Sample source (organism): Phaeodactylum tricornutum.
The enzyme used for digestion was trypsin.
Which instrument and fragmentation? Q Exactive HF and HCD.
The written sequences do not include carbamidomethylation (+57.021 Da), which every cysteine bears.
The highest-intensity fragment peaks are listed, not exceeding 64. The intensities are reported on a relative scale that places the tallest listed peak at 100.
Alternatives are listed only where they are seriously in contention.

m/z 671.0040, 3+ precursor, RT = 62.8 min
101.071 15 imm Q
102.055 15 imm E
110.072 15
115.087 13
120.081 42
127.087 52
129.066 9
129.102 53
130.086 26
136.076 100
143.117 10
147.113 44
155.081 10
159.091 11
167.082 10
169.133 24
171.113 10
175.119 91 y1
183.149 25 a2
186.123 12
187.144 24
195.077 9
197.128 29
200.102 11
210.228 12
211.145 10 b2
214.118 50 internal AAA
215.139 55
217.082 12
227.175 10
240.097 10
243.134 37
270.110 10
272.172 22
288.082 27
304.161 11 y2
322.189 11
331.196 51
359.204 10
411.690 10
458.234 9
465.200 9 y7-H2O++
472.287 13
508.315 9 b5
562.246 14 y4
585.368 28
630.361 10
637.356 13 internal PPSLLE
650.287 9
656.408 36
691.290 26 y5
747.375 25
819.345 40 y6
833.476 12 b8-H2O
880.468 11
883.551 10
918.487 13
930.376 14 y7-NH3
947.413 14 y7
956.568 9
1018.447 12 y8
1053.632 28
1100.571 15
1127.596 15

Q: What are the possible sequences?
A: LPPSLLETAAAQQEEEER 98%
Apparently also in the isolation window: LTDENLALLSPR, 2+, precursor 671.37. Ions: 215.139: b2; 272.172: y2; 359.204: y3; 472.287: y4; 585.368: y5; 656.408: y6